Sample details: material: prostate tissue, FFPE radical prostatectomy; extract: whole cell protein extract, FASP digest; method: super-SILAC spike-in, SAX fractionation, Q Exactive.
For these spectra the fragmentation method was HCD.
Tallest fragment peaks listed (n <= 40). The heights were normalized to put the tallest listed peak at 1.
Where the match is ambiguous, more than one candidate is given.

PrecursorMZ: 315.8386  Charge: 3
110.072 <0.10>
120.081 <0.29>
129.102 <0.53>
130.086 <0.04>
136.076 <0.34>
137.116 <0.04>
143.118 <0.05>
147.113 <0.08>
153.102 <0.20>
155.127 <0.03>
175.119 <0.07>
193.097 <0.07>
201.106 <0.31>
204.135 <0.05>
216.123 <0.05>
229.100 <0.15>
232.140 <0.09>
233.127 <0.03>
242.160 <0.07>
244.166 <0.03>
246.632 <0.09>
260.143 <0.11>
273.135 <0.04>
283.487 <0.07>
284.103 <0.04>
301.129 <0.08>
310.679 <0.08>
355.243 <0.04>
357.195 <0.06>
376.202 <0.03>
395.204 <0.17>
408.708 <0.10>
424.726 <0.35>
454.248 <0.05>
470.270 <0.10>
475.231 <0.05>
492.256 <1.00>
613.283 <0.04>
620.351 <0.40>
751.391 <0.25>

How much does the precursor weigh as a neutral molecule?
Result 944.494 Da; calc: (m/z − 1.00728) × 3.

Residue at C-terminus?
That is arginine (R).

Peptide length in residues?
Length: 8 residues.

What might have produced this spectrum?
- PPMKPYGR 0.99

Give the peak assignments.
[(136.076, "imm Y"), (175.119, "y1"), (201.106, "int(PM-CO)"), (229.100, "int(PM)"), (232.140, "y2"), (246.632, "y4²⁺"), (260.143, "int(MK)"), (283.487, "y7³⁺"), (310.679, "y5²⁺"), (357.195, "int(PMK)"), (376.202, "y6²⁺"), (395.204, "y3"), (424.726, "y7²⁺"), (454.248, "b4"), (475.231, "y4-NH3"), (492.256, "y4"), (620.351, "y5"), (751.391, "y6")]